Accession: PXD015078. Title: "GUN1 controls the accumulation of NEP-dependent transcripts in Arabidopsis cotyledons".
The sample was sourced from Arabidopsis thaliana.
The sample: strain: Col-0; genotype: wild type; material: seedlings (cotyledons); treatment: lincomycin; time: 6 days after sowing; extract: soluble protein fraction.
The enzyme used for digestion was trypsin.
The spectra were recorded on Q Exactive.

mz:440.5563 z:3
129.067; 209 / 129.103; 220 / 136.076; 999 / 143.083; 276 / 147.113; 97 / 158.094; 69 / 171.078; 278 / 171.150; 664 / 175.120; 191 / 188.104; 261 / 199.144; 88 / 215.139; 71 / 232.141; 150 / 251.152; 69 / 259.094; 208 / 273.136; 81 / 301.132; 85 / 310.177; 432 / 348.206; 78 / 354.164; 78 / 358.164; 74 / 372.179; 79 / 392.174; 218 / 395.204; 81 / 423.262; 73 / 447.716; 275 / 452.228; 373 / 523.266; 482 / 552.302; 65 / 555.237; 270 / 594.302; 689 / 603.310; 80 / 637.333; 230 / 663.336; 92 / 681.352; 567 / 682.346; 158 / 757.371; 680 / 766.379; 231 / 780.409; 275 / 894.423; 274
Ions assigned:
y1 +R 175.12
y2 +G 232.14
y3 +Y 395.20
y4 +G 452.23
y5 +A 523.27
y6 +A 594.30
y7 +Y 757.37
y8 +H 894.42
y8 2+ 447.72
y11 2+ +TPL 603.31
y1-NH3 158.09
a2 188.10
internal AG 129.07
internal AA 143.08
internal LH 251.15
internal HY-CO 273.14
internal HY 301.13
internal PLH 348.21
imm(Y) 136.08
Best match: NTPLHYAAGYGR - 99%
Formula: C59H86N18O17
Monoisotopic mass: 1318.6418 Da
Bond coverage: 9 of 11
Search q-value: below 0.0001
Residues whose order the peaks leave open: T2-L4